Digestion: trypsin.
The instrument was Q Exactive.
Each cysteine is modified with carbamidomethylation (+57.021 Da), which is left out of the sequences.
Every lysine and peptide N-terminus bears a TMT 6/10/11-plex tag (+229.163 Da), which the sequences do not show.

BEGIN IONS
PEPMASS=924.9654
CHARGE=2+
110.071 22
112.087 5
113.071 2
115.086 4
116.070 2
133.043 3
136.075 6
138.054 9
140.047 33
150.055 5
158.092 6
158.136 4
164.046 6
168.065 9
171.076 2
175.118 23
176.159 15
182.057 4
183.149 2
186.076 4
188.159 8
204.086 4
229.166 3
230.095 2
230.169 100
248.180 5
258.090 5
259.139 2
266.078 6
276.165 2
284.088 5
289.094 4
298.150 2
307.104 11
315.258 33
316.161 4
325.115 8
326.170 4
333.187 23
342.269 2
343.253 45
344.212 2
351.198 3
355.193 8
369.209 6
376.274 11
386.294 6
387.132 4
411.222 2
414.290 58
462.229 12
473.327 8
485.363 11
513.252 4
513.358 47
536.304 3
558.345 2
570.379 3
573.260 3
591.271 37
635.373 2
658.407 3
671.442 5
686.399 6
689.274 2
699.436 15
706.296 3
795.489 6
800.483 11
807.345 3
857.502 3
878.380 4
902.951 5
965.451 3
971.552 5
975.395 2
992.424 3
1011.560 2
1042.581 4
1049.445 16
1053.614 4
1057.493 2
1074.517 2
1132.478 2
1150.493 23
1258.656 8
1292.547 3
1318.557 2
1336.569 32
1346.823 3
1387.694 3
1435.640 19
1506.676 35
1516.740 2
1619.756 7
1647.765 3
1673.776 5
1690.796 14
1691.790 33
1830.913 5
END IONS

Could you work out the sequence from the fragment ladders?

Precursor neutral mass is 1847.916 Da (m/z 924.9654, charge state 2+).

y series read C-terminus first; origin at water plus a proton (19.018):
y1 175.118: +156.100 = R
y2 276.165: +101.047 = T
y3 333.187: +57.022 = G
y4 462.229: +129.042 = E
y5 591.271: +129.042 = E
y6 706.296: +115.025 = D
y7 807.345: +101.049 = T
y8 878.380: +71.035 = A
y9 992.424: +114.044 = N
y10 1049.445: +57.021 = G
y11 1150.493: +101.048 = T
y12 1336.569: +186.076 = W
y13 1435.640: +99.071 = V
y14 1506.676: +71.036 = A
Beyond the last y ion, up to the whole peptide (MH+): 342.25 = L/I with the terminal +229.16

Series: b; read from: N-terminus; start: a proton (1.007):
b1 343.253: +342.246 = L/I with the terminal +229.16
b2 414.290: +71.037 = A
b3 513.358: +99.068 = V
b4 699.436: +186.078 = W
b5 800.483: +101.047 = T
b6 857.502: +57.019 = G
b7 971.552: +114.050 = N
b8 1042.581: +71.029 = A
b10 1258.656: +216.075 = a mass that would fit D + T, or E + S
b11 1387.694: +129.038 = E
b12 1516.740: +129.046 = E
From the last b ion to the whole peptide (MH+ - H2O): 314.17 = residues left unassigned

The matched peptide is IAVWTGNATDEEGTR, calculated mass 1847.922 Da. Note that the steps do not separate L from I.

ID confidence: 0.99
Annotated peaks:
175.118  y1
276.165  y2
333.187  y3
462.229  y4
591.271  y5
706.296  y6
807.345  y7
878.380  y8
992.424  y9
1049.445  y10
1150.493  y11
1336.569  y12
1435.640  y13
1506.676  y14
343.253  b1
414.290  b2
513.358  b3
699.436  b4
800.483  b5
857.502  b6
971.552  b7
1042.581  b8
1258.656  b10
1387.694  b11
1516.740  b12
158.092  y1-NH3
259.139  y2-NH3
316.161  y3-NH3
573.260  y5-H2O
689.274  y6-NH3
975.395  y9-NH3
1132.478  y11-H2O
1318.557  y12-H2O
315.258  a1
386.294  a2
485.363  a3
671.442  a4
112.087  imm R-NH3
230.169  intact tag